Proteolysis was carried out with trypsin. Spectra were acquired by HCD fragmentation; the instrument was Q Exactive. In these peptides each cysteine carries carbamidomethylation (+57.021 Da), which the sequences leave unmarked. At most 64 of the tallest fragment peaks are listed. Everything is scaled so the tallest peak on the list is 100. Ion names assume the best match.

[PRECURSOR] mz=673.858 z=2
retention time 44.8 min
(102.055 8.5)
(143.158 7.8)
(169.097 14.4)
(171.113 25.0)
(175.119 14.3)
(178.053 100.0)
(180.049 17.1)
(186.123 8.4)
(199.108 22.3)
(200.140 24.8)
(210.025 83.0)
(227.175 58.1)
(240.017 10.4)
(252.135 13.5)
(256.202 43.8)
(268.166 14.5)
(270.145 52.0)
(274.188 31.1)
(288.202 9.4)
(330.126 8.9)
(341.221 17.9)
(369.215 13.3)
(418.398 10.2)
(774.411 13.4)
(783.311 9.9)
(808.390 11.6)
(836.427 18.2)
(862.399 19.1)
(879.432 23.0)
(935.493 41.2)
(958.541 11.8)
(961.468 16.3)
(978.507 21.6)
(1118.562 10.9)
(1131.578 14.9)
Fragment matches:
175.119 → y1+ +R
274.188 → y2+ +V
808.390 → y6+
879.432 → y7+ +A
978.507 → y8+ +V
199.108 → b2+ +TP
270.145 → b3+ +A
369.215 → b4+ +V
862.399 → y7-NH3+
961.468 → y8-NH3+
1131.578 → y10-NH3+
252.135 → b3-H2O+
171.113 → a2+
341.221 → a4+
268.166 → int PAV
What it could be:
* TPAVVAFR[+0.9840]DDVR (80%)
Precursor neutral mass: 1345.701 Da